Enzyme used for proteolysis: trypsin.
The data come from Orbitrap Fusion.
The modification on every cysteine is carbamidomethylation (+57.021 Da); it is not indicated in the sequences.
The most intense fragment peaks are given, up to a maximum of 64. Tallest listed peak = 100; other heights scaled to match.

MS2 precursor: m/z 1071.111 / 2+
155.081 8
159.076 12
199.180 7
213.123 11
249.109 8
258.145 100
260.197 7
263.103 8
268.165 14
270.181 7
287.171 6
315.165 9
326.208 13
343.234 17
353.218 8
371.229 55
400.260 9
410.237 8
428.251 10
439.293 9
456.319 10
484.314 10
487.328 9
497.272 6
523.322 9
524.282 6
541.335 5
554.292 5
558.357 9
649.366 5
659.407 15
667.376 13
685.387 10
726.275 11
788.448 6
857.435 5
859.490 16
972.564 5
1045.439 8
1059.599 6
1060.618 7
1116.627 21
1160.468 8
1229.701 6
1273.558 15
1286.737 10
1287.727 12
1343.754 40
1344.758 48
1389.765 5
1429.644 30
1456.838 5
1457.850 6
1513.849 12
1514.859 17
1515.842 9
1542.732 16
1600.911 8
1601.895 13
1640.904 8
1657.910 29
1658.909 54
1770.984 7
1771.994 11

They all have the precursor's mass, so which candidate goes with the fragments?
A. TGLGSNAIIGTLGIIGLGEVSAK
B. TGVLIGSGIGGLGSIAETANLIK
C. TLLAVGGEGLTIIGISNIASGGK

B
Matches among the b and y ions: 1 for A, 22 for B and 0 for C.

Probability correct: 99%
Assigned peaks:
260.197	y2
487.328	y4
558.357	y5
659.407	y6
788.448	y7
859.490	y8
972.564	y9
1059.599	y10
1116.627	y11
1229.701	y12
1286.737	y13
1343.754	y14
1456.838	y15
1513.849	y16
1657.910	y18
1770.984	y19
159.076	b2
258.145	b3
371.229	b4
484.314	b5
541.335	b6
685.387	b8
1640.904	y18-NH3
353.218	b4-H2O
523.322	b6-H2O
667.376	b8-H2O
343.234	a4
456.319	a5
270.181	int GVL
315.165	int IGSG
1344.758	y14 13C
1457.850	y15 13C
1514.859	y16 13C
1658.909	y18 13C
1771.994	y19 13C